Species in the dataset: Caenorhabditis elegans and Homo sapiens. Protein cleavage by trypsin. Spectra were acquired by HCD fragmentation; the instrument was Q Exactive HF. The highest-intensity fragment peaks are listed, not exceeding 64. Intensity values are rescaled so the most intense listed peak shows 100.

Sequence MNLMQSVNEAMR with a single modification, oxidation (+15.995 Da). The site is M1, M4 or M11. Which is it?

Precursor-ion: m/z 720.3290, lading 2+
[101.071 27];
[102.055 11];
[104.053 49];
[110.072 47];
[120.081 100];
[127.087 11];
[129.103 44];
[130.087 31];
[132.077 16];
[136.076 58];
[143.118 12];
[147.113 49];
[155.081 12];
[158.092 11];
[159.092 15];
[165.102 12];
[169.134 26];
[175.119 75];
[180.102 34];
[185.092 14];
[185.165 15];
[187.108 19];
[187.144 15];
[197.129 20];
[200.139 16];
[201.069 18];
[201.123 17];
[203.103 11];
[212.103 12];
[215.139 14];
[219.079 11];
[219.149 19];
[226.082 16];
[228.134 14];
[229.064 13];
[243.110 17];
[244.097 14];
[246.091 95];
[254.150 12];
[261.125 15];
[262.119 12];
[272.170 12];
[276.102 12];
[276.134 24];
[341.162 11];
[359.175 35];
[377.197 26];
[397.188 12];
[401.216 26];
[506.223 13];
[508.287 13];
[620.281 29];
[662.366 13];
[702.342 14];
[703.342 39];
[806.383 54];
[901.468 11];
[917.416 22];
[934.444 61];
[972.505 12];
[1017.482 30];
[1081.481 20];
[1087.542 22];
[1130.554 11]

MNLM(ox)QSVNEAMR, modified at M4. When tested against b2 at 246.091, b3 at 359.175 and y9 at 1081.481, the placement at M4 holds and the placement at M1 does not. The assignment to M4 agrees with y5 at 620.281, y7 at 806.383 and y8 at 934.444, while the assignment to M11 does not.

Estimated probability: 99%
Fragment assignments: y1 = 175.119, y3 = 377.197, y5 = 620.281, y7 = 806.383, y8 = 934.444, y9 = 1081.481, b2 = 246.091, b3 = 359.175, y1-NH3 = 158.092, y8-NH3 = 917.416, y9-CH4SO = 1017.482, b2-NH3 = 229.064, b3-H2O = 341.162, immonium Q = 101.071, immonium E = 102.055, immonium M = 104.053